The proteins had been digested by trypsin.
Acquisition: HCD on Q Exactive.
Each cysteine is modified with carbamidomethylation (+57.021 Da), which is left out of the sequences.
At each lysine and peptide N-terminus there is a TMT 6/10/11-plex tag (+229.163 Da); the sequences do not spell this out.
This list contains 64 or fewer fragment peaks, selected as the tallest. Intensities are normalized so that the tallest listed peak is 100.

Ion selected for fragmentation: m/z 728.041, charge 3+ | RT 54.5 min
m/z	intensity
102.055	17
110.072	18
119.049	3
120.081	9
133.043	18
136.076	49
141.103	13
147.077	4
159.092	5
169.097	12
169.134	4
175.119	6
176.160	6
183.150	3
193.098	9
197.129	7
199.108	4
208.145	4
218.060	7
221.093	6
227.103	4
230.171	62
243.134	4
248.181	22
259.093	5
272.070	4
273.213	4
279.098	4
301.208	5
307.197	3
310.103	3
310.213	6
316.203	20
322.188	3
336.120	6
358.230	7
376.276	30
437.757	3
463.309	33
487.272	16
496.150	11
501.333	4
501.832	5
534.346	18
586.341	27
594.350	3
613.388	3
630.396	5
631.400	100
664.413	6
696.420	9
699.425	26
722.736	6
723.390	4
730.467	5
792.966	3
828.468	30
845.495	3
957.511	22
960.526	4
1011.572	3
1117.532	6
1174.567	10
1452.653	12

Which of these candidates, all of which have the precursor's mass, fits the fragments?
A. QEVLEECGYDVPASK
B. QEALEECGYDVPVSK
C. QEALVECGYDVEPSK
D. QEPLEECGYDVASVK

(A)
Matching the b and y ions to the spectrum gives 16 for A, 4 for B, 4 for C and 3 for D.

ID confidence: 99%
Fragment annotation:
376.28  y1
463.31  y2
534.35  y3
631.40  y4
316.20  y4 2+
730.47  y5
845.50  y6
358.23  b1
487.27  b2
586.34  b3
699.43  b4
828.47  b5
957.51  b6
1117.53  b7
1174.57  b8
1452.65  b10
613.39  y4-H2O
307.20  y4-H2O 2+
141.10  internal PA-CO
169.10  internal PA
169.13  internal VP-CO
193.10  internal GY-CO
197.13  internal VP
218.06  internal CG
221.09  internal GY
243.13  internal LE
259.09  internal EE
279.10  internal YD
336.12  internal GYD
496.15  internal CGYD
102.06  immonium E
133.04  immonium C(cam)
136.08  immonium Y
230.17  intact tag